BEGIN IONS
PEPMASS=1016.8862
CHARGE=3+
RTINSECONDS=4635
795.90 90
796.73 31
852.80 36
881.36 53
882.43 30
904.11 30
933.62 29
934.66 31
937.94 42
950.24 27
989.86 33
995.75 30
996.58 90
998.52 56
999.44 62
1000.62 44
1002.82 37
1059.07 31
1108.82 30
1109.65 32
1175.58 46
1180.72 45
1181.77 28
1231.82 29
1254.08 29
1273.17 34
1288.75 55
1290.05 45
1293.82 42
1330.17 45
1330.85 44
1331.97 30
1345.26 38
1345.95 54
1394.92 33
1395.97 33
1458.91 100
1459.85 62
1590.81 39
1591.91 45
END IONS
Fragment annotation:
* 795.90 = y14^2
* 852.80 = y15^2
* 881.36 = y16^2
* 933.62 = b8
* 937.94 = y17^2
* 996.58 = y8
* 1109.65 = y9
* 1175.58 = b10
* 1180.72 = y10
* 1181.77 = y10+i
* 1273.17 = y23^2
* 1288.75 = b11 or b23^2
* 1293.82 = y11
* 1330.17 = y24^2
* 1345.26 = b24^2
* 1394.92 = b25^2
* 1458.91 = b13
* 1459.85 = b13+i
* 1590.81 = y14
* 1591.91 = y14+i
Sequence: NLYLTTQVLELGIPTVIALNM(+15.99)M(+15.99)DIVNK (fairly high, 90%)
PTMs: oxidation on M21 and oxidation on M22; Calculated mass: 3047.6287 Da; Precursor mass error: +2.7 ppm; Intensity explained: 57%; Cleavages seen: 13 of 26; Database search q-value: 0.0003; Observed mass: 3047.637 Da

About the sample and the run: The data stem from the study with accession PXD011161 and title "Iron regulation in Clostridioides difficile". Source species: Clostridioides difficile 050-P50-2011. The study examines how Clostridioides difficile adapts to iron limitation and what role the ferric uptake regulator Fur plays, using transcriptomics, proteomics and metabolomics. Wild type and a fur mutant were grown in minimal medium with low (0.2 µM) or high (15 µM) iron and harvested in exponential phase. Experimental condition: material: cells (cytoplasmic proteome); genotype: wild type; treatment: low iron; dose: 0.2 µM iron; time: exponential growth phase; medium: Clostridium difficile minimal medium (CDMM). Digested with trypsin. Instrument: LTQ Orbitrap Elite; fragmentation: CID. Expect fragment mass errors of up to 0.5 m/z.